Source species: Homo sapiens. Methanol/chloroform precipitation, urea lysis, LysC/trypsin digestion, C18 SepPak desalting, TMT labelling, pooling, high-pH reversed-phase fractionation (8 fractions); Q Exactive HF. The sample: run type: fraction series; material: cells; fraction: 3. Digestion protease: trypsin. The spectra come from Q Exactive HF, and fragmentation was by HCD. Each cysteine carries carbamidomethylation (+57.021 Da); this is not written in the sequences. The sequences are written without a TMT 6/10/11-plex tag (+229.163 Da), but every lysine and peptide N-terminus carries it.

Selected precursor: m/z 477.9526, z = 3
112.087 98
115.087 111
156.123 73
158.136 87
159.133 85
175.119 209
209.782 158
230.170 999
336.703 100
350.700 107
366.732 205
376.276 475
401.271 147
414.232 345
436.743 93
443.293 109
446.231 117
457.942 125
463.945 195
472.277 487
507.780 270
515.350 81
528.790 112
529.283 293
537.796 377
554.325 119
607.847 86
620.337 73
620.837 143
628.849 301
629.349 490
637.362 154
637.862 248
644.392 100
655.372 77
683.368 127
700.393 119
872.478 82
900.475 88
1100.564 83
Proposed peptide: GRQEAERK
Probability correct: 0.99
Elemental formula: C54[13C]8H108N18[15N]2O18; Precursor error: +0.0 ppm; Bond coverage: 4 of 7; Taxon: Homo sapiens; Measured neutral mass: 1430.836 Da
Annotation:
112.087 98 immonium R-NH3
115.087 111 n/a
156.123 73 n/a
158.136 87 n/a
159.133 85 n/a
175.119 209 n/a
209.782 158 n/a
230.170 999 cleaved tag
336.703 100 n/a
350.700 107 b4^2+
366.732 205 y4^2+
376.276 475 y1
401.271 147 n/a
414.232 345 n/a
436.743 93 n/a
443.293 109 b2
446.231 117 n/a
457.942 125 n/a
463.945 195 n/a
472.277 487 parent-NH3^3+
507.780 270 n/a
515.350 81 y2-NH3
528.790 112 b7^2+
529.283 293 n/a
537.796 377 n/a
554.325 119 b3-NH3
607.847 86 n/a
620.337 73 n/a
620.837 143 n/a
628.849 301 n/a
629.349 490 n/a
637.362 154 n/a
637.862 248 n/a
644.392 100 y3-NH3
655.372 77 n/a
683.368 127 b4-NH3
700.393 119 b4
872.478 82 a6
900.475 88 b6
1100.564 83 n/a